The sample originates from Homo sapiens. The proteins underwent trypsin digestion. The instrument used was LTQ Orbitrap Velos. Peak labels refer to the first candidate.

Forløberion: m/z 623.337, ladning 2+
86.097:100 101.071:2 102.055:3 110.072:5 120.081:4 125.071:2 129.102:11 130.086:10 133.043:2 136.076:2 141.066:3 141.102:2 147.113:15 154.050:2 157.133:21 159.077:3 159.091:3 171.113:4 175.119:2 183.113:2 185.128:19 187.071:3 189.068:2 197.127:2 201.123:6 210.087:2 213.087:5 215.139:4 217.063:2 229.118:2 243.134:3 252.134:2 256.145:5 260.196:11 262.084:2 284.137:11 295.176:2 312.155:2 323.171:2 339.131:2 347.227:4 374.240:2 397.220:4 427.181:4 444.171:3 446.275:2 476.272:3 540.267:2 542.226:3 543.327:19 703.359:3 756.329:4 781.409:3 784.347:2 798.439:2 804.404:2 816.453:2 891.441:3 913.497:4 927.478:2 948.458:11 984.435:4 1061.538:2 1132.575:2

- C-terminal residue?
  Lysine, K.

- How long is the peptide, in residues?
  Residue count: 11.

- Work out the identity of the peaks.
  86.097 immonium L/I; 157.133 a2+; 185.128 b2+; 543.327 y4+; 147.113 y1+; 948.458 y8+; 284.137 internal-PW; 129.102 y1-H2O+; 260.196 y2+; 130.086 y1-NH3+; 256.145 internal-PW-CO; 397.220 internal-PWL; 171.113 internal-IG; 444.171 internal-C(+57.02)PW; 891.441 y7+; 159.091 immonium W; 703.359 y5+; 133.043 immonium C(cam); 804.404 y6+; 446.275 y3+; 262.084 internal-TC(+57.02); 1132.575 y10+; 1061.538 y9+

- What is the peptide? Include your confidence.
  LAIGSTC(+57.02)PWLK [high, 99%]

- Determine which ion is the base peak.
  m/z 86.097 is due to immonium L/I, that is, the immonium ion of leucine or isoleucine.

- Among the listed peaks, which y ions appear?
  y1, y2, y3, y4, y5, y6, y7, y8, y9 and y10.

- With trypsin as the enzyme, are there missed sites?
  The peptide contains none.

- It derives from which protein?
  Protein AMBP (AMBP, P02760), residues 47 to 57.